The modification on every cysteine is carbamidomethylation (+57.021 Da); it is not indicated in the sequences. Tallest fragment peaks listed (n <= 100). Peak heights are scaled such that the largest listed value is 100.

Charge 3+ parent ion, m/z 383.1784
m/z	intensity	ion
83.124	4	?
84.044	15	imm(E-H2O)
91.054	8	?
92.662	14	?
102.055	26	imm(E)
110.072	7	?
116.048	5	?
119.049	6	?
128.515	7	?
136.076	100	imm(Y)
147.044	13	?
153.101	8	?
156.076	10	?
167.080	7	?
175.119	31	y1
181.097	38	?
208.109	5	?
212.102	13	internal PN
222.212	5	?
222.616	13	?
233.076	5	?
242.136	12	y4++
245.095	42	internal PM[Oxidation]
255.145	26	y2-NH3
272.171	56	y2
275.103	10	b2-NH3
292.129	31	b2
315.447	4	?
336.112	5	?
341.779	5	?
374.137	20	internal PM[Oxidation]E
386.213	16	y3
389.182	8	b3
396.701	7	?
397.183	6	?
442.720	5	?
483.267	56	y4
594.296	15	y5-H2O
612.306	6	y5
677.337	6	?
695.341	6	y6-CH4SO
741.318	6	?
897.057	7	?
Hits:
  YQPM[Oxidation]EPNPR | 0.99
Modifications: oxidation on M4; Elemental formula: C49H74N14O16S; Calculated mass: 1146.5128 Da; Mass error: +0.5 ppm; Backbone bonds with an ion: 7 of 8; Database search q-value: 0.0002; From protein: Myeloperoxidase (MPO, P05164); Position in protein: 516-524; Organism: Homo sapiens; Precursor neutral mass: 1146.513 Da

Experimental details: The sample derives from Homo sapiens. Sample details: material: saliva. Proteolytic enzyme: trypsin. Acquired on Q Exactive with HCD.